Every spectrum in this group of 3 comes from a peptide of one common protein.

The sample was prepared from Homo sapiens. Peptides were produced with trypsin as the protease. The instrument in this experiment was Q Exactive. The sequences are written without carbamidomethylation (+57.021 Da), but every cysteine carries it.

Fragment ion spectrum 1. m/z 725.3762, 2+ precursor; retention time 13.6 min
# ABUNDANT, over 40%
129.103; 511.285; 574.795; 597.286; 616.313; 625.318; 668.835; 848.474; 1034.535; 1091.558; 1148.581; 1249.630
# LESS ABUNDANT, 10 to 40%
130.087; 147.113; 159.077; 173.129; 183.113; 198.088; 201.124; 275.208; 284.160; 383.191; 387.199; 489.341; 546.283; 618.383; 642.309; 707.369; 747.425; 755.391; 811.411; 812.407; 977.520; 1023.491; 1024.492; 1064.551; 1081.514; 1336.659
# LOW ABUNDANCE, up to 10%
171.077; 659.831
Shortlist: {"ISTGGGETEETLKK": "99%"}
Interpreted peaks: 1148.58 = y11, 625.32 = y12++, 574.80 = y11++, 1249.63 = y12, 848.47 = y7, 1091.56 = y10, 668.84 = y13++, 616.31 = y12-H2O++, 1034.54 = y9, 129.10 = y1-H2O, 173.13 = a2, 1336.66 = y13, 201.12 = b2, 147.11 = y1, 489.34 = y4, 284.16 = b3-H2O, 275.21 = y2, 747.43 = y6, 183.11 = b2-H2O, 546.28 = y10++, 618.38 = y5, 977.52 = y8, 130.09 = y1-NH3, 159.08 = internal TG, 659.83 = y13-H2O++

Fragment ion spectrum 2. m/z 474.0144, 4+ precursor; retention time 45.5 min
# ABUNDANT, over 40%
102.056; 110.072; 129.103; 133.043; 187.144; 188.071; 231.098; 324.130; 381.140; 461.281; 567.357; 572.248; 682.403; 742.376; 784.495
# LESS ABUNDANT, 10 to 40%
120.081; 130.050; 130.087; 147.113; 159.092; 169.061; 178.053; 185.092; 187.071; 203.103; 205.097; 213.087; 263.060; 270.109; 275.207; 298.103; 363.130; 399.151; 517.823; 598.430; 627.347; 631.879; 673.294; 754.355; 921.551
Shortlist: {"EGETITEVIHGEPIIKK": "99%"}
Interpreted peaks: 129.10 = y1-H2O, 461.28 = y8++, 567.36 = y10++, 682.40 = y12++, 110.07 = immonium H, 102.06 = a1, 231.10 = internal ET, 324.13 = internal HGE, 784.50 = y7, 147.11 = y1, 399.15 = b4-H2O, 169.06 = b2-H2O, 921.55 = y8, 203.10 = internal ET-CO, 275.21 = y2, 598.43 = y5, 130.09 = y1-NH3, 187.07 = b2, 298.10 = b3-H2O, 631.88 = y11++, 517.82 = y9++, 213.09 = internal ET-H2O

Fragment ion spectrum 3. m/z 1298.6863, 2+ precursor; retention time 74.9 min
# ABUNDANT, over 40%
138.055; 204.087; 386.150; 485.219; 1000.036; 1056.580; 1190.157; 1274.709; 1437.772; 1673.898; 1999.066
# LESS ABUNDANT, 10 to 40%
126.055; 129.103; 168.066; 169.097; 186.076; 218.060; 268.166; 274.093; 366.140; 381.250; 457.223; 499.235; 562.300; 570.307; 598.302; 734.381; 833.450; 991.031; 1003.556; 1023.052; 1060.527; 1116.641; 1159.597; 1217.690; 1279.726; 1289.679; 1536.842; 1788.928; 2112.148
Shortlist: {"GCPAVLPIDHVYGTLGIVGATTTQR": "99%"}
Interpreted peaks: 1999.07 = y19, 1437.77 = y14, 1000.04 = y19++, 485.22 = b5, 1190.16 = y23++, 386.15 = b4, 1673.90 = y16, 1274.71 = y13, 1056.58 = y20++, 1003.56 = y10, 598.30 = b6, 734.38 = y7, 268.17 = internal PAV, 1536.84 = y15, 2112.15 = y20, 833.45 = y8, 1159.60 = b11, 169.10 = internal PA, 1289.68 = p-H2O++, 1788.93 = y17, 1060.53 = b10, 381.25 = internal PAVL, 1116.64 = y11, 991.03 = y19-H2O++, 218.06 = b2, 457.22 = a5, 570.31 = a6, 562.30 = internal PIDHV, 1217.69 = y12

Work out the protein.
Periostin (POSTN, Q15063).

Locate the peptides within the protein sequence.
GCPAVLPIDHVYGTLGIVGATTTQR (91-115), EGETITEVIHGEPIIKK (716-732), ISTGGGETEETLKK (765-778).

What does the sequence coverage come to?
That is 56 of 836 residues, so 7%.